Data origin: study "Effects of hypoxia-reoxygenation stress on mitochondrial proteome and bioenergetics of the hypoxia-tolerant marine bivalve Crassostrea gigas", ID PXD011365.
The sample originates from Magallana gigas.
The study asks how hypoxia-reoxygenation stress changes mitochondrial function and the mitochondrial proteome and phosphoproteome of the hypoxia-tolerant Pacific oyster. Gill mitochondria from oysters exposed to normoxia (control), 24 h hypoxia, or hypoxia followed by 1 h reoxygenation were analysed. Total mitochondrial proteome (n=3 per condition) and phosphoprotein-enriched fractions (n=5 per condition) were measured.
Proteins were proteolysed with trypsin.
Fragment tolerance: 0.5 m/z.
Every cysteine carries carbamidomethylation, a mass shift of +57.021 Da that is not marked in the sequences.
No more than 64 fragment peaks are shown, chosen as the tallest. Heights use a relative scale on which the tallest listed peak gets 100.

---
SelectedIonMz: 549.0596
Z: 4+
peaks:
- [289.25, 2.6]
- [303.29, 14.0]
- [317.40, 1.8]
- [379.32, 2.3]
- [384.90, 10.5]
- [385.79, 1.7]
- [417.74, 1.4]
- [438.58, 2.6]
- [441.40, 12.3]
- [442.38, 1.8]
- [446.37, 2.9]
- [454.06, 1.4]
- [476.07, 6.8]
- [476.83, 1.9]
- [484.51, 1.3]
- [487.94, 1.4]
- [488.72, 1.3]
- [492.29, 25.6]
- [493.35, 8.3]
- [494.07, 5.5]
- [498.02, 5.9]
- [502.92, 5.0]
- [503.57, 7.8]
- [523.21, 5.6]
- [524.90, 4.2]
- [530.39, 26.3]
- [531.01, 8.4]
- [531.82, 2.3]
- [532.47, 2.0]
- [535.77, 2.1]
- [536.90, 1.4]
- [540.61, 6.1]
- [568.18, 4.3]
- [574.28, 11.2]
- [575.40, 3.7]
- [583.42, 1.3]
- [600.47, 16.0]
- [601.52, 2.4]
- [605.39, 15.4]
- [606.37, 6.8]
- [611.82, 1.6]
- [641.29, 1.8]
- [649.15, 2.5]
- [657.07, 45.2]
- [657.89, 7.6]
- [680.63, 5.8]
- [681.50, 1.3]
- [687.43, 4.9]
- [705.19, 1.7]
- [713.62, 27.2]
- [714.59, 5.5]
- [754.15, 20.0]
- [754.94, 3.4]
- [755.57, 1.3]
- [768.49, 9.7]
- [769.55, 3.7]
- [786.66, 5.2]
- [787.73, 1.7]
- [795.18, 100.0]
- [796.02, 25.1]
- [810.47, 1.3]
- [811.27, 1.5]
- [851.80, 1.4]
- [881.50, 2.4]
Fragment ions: {"303.29": "b5++", "379.32": "b3", "384.90": "b6++", "441.40": "b7++", "446.37": "y4", "492.29": "b4", "493.35": "b4 isotope", "530.39": "y13+++", "574.28": "y5", "575.40": "y5 isotope", "600.47": "y10++", "605.39": "b5", "606.37": "b5 isotope", "657.07": "y11++", "687.43": "y6", "713.62": "y12++", "754.15": "b12++", "768.49": "b6", "769.55": "b6 isotope", "795.18": "y13++", "881.50": "b7"}
Peptide call: HLQIIYLINHNFLQEVAK
Probability correct: 99%
Chemical formula: C103H161N27O26; Share of listed intensity explained: 70%; Bond coverage: 9 of 17; Measured neutral mass: 2192.209 Da; Order taken from the database: H1-Q3, N9-F12, E15-K18